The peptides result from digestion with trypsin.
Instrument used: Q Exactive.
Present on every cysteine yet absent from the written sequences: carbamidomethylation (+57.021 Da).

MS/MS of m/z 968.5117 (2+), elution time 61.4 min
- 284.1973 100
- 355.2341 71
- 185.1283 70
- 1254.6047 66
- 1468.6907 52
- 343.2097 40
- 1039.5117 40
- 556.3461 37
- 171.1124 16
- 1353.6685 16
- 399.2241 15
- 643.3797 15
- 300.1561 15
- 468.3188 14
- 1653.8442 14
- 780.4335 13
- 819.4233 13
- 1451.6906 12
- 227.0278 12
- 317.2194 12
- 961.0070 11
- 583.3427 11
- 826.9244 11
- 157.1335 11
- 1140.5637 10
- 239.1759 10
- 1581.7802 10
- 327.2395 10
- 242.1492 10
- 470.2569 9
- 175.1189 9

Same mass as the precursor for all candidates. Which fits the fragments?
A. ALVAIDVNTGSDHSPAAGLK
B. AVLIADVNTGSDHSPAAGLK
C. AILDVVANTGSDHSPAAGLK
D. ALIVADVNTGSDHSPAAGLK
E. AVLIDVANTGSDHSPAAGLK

Final answer: A, ALVAIDVNTGSDHSPAAGLK.

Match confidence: very high
Peak assignments:
* 157.1335 = a2+
* 171.1124 = VA internal
* 185.1283 = b2+
* 242.1492 = AGL internal
* 284.1973 = b3+
* 300.1561 = AID internal
* 317.2194 = y3+
* 327.2395 = a4+
* 355.2341 = b4+
* 399.2241 = VAID internal
* 468.3188 = b5+
* 556.3461 = y6+
* 583.3427 = b6+
* 643.3797 = y7+
* 780.4335 = y8+
* 826.9244 = y17++
* 1039.5117 = y11+
* 1140.5637 = y12+
* 1254.6047 = y13+
* 1353.6685 = y14+
* 1451.6906 = y15-NH3+
* 1468.6907 = y15+
* 1581.7802 = y16+